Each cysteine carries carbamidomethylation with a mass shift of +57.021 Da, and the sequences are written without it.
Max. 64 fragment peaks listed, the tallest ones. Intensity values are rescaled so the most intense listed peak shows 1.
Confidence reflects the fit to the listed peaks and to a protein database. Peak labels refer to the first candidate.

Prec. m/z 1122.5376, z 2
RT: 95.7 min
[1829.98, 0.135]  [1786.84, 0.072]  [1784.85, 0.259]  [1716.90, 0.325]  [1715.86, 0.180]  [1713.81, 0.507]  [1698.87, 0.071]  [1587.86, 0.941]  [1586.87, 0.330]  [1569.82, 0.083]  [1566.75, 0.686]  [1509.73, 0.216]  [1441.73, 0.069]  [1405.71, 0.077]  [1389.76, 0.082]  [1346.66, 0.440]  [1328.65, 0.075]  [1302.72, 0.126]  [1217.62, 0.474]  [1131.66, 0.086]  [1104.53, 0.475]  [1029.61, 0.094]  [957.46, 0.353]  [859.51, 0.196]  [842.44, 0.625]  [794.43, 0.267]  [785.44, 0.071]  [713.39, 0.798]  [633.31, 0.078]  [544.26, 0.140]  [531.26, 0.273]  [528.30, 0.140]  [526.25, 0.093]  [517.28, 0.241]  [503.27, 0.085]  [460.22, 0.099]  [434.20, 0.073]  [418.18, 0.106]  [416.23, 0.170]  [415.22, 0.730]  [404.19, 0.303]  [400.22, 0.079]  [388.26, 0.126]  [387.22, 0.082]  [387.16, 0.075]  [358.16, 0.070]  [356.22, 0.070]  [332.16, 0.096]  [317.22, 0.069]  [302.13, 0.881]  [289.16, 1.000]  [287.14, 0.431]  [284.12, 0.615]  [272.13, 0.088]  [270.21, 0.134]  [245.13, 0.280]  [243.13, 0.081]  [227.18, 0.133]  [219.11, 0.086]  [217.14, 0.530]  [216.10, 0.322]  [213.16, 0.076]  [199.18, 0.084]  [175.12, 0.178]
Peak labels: 175.12 [y1 +R], 289.16 [y2 +N], 404.19 [y3 +D], 517.28 [y4 +I], 713.39 [y6 +PV], 842.44 [y7 +E], 957.46 [y8 +D], 1104.53 [y9 +F], 1217.62 [y10 +L], 1346.66 [y11 +E], 1509.73 [y12 +Y], 1566.75 [y13 +G], 1713.81 [y14 +F], 1784.85 [y15 +A], 245.13 [b2 +MI], 332.16 [b3 +S], 460.22 [b4 +Q], 531.26 [b5 +A], 272.13 [y2-NH3], 387.16 [y3-NH3], 544.26 [y9-NH3++], 1328.65 [y11-H2O], 217.14 [a2], 503.27 [a5], 213.16 [internal VI], 216.10 [internal SQ], 219.11 [internal AF], 243.13 [internal EL], 287.14 [internal SQA], 400.22 [internal ISQA], 434.20 [internal SQAF]
Proposed sequence: MISQAFGYELFDEPVIDNR [0.99]
Mods: none
Mass error: +1.7 ppm
Share of listed intensity explained: 58%
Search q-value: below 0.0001
Stretches of unproven order: M1-I2, P14-V15
Further peaks fit a co-eluting peptide: DSVIIEPTSGNTGIGLAMVAAVK [z=2] - 302.13 [b3], 317.22 [y3], 388.26 [y4], 415.22 [b4], 528.30 [b5], 859.51 [y9], 1029.61 [y11], 1586.87 [y17]

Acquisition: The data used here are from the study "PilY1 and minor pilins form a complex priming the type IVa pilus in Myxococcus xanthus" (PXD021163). Taxonomy: Myxococcus xanthus DK 1622. Conditions of this sample: strain: DK1622 derivative. Peptides were produced with trypsin as the protease. Mass spectrometer: Q Exactive.